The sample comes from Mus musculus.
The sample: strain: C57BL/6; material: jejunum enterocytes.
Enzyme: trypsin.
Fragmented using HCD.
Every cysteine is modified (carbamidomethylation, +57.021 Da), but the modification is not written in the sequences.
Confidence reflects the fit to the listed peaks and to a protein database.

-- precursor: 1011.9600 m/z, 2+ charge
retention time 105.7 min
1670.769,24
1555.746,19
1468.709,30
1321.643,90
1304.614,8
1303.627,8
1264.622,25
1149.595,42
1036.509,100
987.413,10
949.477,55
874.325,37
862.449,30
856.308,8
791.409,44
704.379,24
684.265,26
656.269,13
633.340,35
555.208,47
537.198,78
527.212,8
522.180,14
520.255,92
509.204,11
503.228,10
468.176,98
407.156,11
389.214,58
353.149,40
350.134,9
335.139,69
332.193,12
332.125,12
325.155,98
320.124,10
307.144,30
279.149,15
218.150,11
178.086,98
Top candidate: (+42.01)-YFDSFGDLSSASAIMGNAK
Probability correct: 0.85
Lower-ranked matches: none
Molecular formula: C89H131N21O31S
Theoretical neutral mass: 2021.9041 Da
Error: +0.7 ppm
Matched intensity: 94%
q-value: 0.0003
Precursor neutral mass: 2021.905 Da
Identified fragments:
| m/z | ion |
|---|---|
| 218.150 | y2+ |
| 332.193 | y3+ |
| 389.214 | y4+ |
| 520.255 | y5+ |
| 633.340 | y6+ |
| 704.379 | y7+ |
| 791.409 | y8+ |
| 862.449 | y9+ |
| 949.477 | y10+ |
| 1036.509 | y11+ |
| 1149.595 | y12+ |
| 1264.622 | y13+ |
| 1321.643 | y14+ |
| 1468.709 | y15+ |
| 1555.746 | y16+ |
| 1670.769 | y17+ |
| 353.149 | b2+ |
| 468.176 | b3+ |
| 555.208 | b4+ |
| 874.325 | b7+ |
| 987.413 | b8+ |
| 503.228 | y5-NH3+ |
| 1303.627 | y14-H2O+ |
| 1304.614 | y14-NH3+ |
| 335.139 | b2-H2O+ |
| 537.198 | b4-H2O+ |
| 684.265 | b5-H2O+ |
| 856.308 | b7-H2O+ |
| 178.086 | a1+ |
| 325.155 | a2+ |
| 527.212 | a4+ |
| 320.124 | FGD internal |
| 332.125 | FDS-H2O internal |
| 350.134 | FDS internal |
| 407.156 | DSFG internal |